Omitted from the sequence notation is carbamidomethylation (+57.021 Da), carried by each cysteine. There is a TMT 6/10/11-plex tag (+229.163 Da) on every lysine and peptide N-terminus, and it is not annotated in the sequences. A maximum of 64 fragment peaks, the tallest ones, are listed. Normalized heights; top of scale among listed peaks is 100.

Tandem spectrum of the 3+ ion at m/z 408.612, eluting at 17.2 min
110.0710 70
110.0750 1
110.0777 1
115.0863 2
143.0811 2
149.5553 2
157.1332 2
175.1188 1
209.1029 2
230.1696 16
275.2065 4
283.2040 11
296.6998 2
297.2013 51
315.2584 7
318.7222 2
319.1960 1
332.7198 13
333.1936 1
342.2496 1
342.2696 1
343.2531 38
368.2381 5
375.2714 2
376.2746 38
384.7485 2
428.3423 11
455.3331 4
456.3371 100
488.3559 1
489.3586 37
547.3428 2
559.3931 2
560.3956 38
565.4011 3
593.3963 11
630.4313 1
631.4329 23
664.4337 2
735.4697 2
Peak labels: 376.2746 (y1 +K), 489.3586 (y2 +L), 560.3956 (y3 +A), 631.4329 (y4 +A), 384.7485 (y5++ +H), 343.2531 (b1 +L), 456.3371 (b2 +I), 593.3963 (b3 +H), 297.2013 (b3++), 664.4337 (b4 +A), 332.7198 (b4++), 735.4697 (b5 +A), 368.2381 (b5++), 315.2584 (a1), 428.3423 (a2), 565.4011 (a3), 115.0863 (AA-CO internal), 143.0811 (AA internal), 209.1029 (HA internal), 110.0710 (H immonium), 230.1696 (intact tag)
Likeliest peptide: LIHAALK
Est. probability: 0.99
Not ruled out: none
Calculated monoisotopic mass: 1222.8167 Da | Backbone bonds with an ion: 6 of 6 | Taxon: Chaetomium thermophilum

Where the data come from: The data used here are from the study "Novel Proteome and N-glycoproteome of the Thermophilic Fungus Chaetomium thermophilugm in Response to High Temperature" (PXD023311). Source species: Thermochaetoides thermophila. enzyme=trypsin. MS/MS on Q Exactive Plus, fragmentation by HCD.